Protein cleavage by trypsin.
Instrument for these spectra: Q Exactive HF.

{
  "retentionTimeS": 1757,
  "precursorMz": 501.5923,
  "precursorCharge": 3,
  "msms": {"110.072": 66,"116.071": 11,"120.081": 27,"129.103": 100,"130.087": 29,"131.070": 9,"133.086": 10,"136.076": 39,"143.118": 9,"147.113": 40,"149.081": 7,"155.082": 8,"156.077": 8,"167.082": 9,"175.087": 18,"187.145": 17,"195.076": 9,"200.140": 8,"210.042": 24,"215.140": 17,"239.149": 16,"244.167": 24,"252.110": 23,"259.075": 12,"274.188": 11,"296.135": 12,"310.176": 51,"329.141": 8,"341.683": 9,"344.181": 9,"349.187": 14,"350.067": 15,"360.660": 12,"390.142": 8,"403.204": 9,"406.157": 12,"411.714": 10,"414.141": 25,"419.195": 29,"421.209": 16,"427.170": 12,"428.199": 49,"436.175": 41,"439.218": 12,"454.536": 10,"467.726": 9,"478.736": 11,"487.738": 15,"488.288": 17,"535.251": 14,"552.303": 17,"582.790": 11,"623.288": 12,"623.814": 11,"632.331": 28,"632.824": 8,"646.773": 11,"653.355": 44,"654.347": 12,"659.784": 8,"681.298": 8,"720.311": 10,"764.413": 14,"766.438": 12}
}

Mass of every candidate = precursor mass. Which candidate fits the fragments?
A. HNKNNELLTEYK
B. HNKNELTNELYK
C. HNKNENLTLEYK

HNKNENLTLEYK (C).

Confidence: very high, 99%
Assignments:
- 110.072: imm. H
- 129.103: y1-H2O
- 130.087: y1-NH3
- 136.076: imm. Y
- 147.113: y1
- 252.110: b2
- 310.176: y2
- 344.181: int(TLE)
- 360.660: b6-NH3++
- 421.209: y3-H2O
- 439.218: y3
- 467.726: b8-NH3++
- 552.303: y4
- 623.288: b5
- 653.355: y5
- 720.311: b6-NH3
- 766.438: y6